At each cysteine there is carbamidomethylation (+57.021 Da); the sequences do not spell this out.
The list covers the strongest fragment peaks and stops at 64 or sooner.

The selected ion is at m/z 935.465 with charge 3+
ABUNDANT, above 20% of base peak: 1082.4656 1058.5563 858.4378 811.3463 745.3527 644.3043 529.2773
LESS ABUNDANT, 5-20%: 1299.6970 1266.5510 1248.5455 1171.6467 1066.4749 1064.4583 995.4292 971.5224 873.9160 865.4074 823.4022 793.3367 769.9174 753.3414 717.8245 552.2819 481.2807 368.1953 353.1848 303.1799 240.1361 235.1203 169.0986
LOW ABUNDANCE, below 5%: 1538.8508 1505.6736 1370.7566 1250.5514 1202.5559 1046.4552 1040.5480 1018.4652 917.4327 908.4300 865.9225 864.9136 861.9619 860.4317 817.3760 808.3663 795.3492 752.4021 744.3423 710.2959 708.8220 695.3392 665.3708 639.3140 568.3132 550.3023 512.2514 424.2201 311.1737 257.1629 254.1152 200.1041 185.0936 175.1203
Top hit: HPM[+15.9949]VNDTPSSPSPAAQISLLTDPEQR (high, 99%)
Mods: oxidation on M3
Chemical formula: C118H190N34O43S
Share of listed intensity explained: 90%
Order not shown by the fragments: H1-P2, M3-D6, P8-S9, P11-S12, P13-A14, P23-E24
Labelled peaks: 529.2773 = y4+, 1058.5563 = y9+, 745.3527 = y6+, 858.4378 = y7+, 644.3043 = y5+, 811.3463 = b7+, 1082.4656 = b10+, 368.1953 = int. PAAQ, 1266.5510 = b12+, 1171.6467 = y10+, 971.5224 = y8+, 552.2819 = int. PSPAAQ, 873.9160 = b17++, 303.1799 = y2+, 1064.4583 = b10-H2O+, 753.3414 = b15++, 769.9174 = y14++, 1248.5455 = b12-H2O+, 793.3367 = b7-H2O+, 1299.6970 = y11+, 995.4292 = b9+, 235.1203 = b2+, 169.0986 = int. PA, 240.1361 = int. PAA, 353.1848 = int. PSPA, 717.8245 = b14++, 481.2807 = int. PAAQI, 865.4074 = b17-NH3++, 817.3760 = b16++, 908.4300 = b18-H2O++, 1505.6736 = b15+, 808.3663 = b16-H2O++, 710.2959 = b6+, 861.9619 = y16++, 424.2201 = int. PSPAA, 175.1203 = y1+, 512.2514 = y4-NH3+, 185.0936 = int. PS, 1040.5480 = y9-H2O+, 200.1041 = int. AQ, 1018.4652 = b10-CH4SO+, 744.3423 = b15-H2O++, 864.9136 = b17-H2O++, 1202.5559 = b12-CH4SO+, 568.3132 = int. PAAQIS, 708.8220 = b14-H2O++, 917.4327 = b18++

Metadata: The material is from Homo sapiens. The protease used was trypsin. MS/MS fragmentation: HCD.